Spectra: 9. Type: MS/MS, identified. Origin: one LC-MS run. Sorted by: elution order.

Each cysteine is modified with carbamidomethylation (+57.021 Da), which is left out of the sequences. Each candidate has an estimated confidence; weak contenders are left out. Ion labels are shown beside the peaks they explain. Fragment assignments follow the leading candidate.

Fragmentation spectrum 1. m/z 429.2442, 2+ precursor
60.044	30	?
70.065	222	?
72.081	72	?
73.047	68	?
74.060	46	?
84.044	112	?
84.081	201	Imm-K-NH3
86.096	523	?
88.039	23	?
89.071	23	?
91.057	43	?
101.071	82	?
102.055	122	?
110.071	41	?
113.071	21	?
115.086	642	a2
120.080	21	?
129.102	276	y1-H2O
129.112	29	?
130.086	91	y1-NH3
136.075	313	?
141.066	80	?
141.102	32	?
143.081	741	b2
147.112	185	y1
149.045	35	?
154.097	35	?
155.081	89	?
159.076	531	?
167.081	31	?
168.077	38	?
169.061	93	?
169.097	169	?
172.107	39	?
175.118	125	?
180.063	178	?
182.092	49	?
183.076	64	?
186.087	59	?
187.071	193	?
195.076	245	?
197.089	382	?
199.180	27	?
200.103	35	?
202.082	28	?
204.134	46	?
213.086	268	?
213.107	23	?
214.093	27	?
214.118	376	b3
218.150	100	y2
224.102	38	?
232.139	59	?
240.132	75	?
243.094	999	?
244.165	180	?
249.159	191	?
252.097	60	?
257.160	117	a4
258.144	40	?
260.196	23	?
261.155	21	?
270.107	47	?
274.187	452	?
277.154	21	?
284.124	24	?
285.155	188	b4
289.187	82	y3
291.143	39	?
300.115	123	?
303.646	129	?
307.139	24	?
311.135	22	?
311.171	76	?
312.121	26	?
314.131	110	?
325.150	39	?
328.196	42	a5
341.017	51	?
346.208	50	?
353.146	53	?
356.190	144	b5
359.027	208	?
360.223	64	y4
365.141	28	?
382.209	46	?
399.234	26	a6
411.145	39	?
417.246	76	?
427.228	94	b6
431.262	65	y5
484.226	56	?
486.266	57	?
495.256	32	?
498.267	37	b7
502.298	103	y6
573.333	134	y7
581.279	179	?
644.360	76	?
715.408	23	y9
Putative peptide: AAAAAAAAAAK (very strong, 99%)

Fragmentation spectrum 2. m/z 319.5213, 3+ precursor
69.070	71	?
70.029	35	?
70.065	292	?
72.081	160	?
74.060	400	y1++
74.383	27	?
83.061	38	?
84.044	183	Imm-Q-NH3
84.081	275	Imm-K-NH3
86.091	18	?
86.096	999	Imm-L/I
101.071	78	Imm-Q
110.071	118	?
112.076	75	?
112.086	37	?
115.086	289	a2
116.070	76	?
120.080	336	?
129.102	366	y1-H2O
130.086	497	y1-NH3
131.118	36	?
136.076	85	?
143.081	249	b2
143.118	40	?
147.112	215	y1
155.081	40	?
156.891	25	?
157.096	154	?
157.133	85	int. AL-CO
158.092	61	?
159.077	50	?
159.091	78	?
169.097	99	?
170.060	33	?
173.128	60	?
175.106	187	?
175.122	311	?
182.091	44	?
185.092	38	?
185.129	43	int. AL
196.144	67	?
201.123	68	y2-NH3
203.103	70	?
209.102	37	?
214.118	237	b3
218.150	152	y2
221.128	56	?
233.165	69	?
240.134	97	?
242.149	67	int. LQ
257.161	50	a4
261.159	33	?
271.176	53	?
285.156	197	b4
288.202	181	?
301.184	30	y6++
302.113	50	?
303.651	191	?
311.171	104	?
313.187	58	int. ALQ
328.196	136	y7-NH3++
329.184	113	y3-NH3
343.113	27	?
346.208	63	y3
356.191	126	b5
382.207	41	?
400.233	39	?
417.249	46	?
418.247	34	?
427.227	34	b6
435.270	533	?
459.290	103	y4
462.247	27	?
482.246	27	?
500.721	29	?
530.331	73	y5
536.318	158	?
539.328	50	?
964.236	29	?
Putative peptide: AAAAAAALQAK (very strong, 99%)
From protein: Large ribosomal subunit protein uL4 (RPL4, P36578)

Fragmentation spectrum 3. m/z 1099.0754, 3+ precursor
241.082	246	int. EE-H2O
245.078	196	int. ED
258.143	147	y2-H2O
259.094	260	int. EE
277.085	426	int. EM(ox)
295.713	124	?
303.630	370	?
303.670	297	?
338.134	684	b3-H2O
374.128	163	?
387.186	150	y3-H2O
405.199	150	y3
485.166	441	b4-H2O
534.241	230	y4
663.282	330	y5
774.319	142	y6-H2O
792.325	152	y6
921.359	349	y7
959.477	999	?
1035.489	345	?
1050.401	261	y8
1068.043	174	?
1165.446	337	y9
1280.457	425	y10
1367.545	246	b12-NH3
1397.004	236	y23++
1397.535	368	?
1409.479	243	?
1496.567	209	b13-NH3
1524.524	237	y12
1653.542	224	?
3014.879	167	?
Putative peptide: EPEM(ox)PGPREESEEEEDEDDEEEEEEEK (strong, 90%)
From protein: Protein DEK (DEK, P35659)

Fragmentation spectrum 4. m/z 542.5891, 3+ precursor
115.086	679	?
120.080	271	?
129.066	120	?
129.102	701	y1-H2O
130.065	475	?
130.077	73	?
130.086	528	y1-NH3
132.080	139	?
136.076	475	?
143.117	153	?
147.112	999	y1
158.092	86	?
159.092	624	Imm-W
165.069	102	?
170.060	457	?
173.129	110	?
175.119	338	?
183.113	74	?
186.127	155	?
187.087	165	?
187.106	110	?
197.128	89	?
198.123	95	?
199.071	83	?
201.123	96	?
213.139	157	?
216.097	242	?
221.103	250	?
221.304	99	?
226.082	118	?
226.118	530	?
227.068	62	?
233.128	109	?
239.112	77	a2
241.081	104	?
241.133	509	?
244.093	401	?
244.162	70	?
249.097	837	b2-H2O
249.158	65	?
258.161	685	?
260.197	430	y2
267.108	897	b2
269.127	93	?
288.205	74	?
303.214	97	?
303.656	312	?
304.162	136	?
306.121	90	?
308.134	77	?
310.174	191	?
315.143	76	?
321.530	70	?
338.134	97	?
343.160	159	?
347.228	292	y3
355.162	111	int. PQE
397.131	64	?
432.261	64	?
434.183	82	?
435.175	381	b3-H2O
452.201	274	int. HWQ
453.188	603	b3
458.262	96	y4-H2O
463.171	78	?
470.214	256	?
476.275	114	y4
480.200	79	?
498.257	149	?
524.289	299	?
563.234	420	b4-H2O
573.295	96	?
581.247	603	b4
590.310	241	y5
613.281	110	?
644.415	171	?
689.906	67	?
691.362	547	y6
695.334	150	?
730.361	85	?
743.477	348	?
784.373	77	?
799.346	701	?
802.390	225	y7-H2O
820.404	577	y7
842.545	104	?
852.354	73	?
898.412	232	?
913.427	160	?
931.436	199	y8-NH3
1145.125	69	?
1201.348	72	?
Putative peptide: EHWQPQETNESLK (very strong, 99%)
From protein: Ribitol-5-phosphate xylosyltransferase 1 (RXYLT1, Q9Y2B1)

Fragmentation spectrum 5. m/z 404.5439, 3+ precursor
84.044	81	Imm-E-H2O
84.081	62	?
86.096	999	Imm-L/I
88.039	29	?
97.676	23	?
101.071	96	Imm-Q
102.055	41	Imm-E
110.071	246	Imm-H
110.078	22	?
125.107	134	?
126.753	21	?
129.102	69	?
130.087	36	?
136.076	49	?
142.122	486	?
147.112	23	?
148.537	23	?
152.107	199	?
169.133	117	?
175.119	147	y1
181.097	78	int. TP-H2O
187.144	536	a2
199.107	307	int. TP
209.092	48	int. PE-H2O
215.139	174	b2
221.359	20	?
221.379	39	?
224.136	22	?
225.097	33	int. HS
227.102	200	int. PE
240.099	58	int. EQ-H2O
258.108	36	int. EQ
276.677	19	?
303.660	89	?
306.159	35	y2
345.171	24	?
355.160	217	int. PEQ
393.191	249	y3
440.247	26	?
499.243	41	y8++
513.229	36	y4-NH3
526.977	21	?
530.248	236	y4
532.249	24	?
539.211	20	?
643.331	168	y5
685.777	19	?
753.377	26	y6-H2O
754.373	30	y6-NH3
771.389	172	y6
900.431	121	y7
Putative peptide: LTPEQLHSMR (very strong, 99%)
From protein: Cytochrome c oxidase assembly factor 3 homolog, mitochondrial (COA3, Q9Y2R0)

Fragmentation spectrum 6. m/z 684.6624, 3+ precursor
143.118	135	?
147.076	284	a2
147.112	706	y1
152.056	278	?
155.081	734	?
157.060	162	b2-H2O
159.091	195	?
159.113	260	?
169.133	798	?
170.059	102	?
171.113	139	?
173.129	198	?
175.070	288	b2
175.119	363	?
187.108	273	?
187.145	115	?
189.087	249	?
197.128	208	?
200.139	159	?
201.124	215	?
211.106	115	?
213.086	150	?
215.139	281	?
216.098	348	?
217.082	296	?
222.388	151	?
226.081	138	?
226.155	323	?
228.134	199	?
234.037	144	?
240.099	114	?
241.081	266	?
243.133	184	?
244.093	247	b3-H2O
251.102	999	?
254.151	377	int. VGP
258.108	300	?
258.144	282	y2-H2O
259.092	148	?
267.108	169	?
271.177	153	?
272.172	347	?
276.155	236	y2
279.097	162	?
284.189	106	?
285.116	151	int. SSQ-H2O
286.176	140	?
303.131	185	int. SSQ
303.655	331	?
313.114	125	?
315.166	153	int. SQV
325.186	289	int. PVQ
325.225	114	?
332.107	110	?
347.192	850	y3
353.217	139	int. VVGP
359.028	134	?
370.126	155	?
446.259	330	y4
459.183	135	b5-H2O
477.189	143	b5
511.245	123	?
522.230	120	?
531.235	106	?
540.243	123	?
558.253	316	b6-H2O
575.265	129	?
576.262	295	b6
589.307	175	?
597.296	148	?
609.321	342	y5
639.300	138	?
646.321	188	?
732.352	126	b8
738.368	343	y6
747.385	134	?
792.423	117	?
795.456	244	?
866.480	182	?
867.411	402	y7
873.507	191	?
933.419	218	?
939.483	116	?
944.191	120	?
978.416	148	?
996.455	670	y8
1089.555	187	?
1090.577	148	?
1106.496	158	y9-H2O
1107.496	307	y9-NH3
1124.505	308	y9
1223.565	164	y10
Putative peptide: SSSSQVVGPVQEEEYVAEK (very strong, 99%)
From protein: A-kinase anchor protein 1, mitochondrial (AKAP1, Q92667)

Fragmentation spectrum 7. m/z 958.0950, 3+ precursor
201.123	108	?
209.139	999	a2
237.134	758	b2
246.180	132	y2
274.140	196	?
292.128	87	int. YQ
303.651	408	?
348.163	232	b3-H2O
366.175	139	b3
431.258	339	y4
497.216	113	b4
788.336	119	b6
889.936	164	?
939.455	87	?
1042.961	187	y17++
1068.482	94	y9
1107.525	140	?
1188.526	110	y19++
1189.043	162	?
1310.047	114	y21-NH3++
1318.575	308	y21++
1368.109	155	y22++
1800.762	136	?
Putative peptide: HVEMYQWVETEESREYTEDGQVK (strong, 90%)
From protein: Transmembrane protein 43 (TMEM43, Q9BTV4)

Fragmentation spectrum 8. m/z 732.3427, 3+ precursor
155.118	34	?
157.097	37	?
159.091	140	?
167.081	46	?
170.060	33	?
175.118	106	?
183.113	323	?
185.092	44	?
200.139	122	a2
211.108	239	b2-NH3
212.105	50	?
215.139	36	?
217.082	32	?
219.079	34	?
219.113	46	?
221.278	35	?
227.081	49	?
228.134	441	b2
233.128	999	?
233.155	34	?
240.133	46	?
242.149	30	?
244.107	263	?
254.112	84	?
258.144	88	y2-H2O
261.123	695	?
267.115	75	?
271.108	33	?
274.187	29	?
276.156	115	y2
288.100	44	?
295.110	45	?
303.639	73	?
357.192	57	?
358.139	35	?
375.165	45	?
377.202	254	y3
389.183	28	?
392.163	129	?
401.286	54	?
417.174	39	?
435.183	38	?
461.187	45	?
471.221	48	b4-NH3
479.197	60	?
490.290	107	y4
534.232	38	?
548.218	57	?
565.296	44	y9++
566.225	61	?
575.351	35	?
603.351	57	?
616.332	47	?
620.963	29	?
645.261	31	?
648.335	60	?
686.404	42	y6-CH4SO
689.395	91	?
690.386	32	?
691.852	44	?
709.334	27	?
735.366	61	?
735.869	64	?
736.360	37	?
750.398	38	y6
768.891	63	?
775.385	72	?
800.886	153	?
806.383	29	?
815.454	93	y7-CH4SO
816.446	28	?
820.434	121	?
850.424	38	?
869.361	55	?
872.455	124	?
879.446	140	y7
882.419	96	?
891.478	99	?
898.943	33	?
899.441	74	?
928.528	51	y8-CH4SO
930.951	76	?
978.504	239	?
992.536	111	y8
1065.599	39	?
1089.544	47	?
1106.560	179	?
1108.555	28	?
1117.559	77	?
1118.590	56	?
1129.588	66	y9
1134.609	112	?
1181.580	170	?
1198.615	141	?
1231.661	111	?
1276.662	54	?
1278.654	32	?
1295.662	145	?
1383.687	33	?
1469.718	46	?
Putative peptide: INPYM(ox)SSPCHIEM(ox)ILTEK (strong, 90%)
From protein: Large ribosomal subunit protein uL22 (RPL17, P18621)

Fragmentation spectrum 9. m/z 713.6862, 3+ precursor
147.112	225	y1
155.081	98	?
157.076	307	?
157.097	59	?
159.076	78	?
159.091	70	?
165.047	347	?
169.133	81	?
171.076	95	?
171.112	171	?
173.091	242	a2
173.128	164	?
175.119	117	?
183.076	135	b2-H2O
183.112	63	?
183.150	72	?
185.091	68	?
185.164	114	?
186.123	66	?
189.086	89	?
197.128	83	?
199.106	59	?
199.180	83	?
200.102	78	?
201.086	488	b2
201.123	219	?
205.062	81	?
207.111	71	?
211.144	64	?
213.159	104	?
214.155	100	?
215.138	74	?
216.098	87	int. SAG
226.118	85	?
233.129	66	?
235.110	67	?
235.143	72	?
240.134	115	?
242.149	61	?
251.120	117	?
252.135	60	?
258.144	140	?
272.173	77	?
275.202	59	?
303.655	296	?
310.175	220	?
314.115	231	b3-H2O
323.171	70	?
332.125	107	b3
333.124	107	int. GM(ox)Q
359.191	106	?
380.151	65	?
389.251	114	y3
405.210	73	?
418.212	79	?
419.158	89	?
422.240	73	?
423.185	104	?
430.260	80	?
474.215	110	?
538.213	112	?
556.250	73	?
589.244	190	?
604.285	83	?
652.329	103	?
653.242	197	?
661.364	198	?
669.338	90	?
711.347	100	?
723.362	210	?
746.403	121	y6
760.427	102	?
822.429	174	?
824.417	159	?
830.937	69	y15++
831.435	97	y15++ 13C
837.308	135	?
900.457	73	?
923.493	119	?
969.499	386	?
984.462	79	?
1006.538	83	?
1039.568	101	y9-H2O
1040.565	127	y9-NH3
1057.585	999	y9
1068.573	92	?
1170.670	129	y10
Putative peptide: EAMFSAGM(ox)QLPTLDEINKK (strong, 90%)
From protein: RNA polymerase-associated protein RTF1 homolog (RTF1, Q92541)
Apparently also in the isolation window: LGSTVFVANLDYK (2+), giving b2 171.112, b3 258.144, y2 310.175, b4 359.191, y5 652.329, y6 723.362, y7 822.429, y8 969.499, y9 1068.573

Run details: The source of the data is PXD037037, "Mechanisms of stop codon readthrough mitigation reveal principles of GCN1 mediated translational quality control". Species listed for the study: Caenorhabditis elegans and Homo sapiens. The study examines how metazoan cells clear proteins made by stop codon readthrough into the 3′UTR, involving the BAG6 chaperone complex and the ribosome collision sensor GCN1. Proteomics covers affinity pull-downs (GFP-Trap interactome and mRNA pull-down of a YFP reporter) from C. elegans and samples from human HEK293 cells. Peptides were generated by digestion with trypsin. The fragmentation method was HCD, and the measurements were made on Q Exactive HF.